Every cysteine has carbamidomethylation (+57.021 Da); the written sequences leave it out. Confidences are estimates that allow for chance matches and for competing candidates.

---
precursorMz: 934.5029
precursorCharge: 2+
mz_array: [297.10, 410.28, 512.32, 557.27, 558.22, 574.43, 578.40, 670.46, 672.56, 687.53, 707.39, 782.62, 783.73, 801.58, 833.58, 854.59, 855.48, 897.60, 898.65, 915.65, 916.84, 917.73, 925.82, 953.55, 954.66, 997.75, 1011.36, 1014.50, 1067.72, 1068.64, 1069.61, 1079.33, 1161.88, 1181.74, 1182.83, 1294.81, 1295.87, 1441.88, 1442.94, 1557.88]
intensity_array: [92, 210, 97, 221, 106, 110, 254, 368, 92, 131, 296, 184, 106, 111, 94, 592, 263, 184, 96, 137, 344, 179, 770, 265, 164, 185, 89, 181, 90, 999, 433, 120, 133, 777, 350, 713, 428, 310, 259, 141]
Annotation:
578.40 y5
707.39 y6 +E
854.59 y7 +F
953.55 y8 +V
1068.64 y9 +D
1181.74 y10 +L
1294.81 y11 +L
1441.88 y12 +F
574.43 b5
687.53 b6 +L
915.65 b8 +LD
297.10 b3-NH3
410.28 b4-NH3
557.27 b5-NH3
670.46 b6-NH3
782.62 b7-H2O
897.60 b8-H2O
1557.88 b14-NH3
925.82 p-H2O²⁺
558.22 b5-NH3 isotope
783.73 b7-H2O isotope
855.48 y7 isotope
898.65 b8-H2O isotope
954.66 y8 isotope
1069.61 y9 isotope
1182.83 y10 isotope
1295.87 y11 isotope
1442.94 y12 isotope
Assignment: QGQLFLLDVFEGNIFK
Match probability: 0.99
PTMs: none
Elemental formula: C89H134N20O24
Mass error: +1.7 ppm
Matched intensity: 84%
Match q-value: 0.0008
Order not shown by the fragments: Q1-L4, G12-K16

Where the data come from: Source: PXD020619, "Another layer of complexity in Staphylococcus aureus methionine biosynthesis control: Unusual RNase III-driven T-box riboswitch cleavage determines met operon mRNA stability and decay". Derived from Staphylococcus aureus subsp. aureus str. Newman. The sample: strain: Newman; material: cells; medium: chemically defined medium without methionine; treatment: methionine addition after methionine deprivation; dose: 10 mM methionine. The protease used was trypsin. Fragment m/z values are accurate only to about 0.5.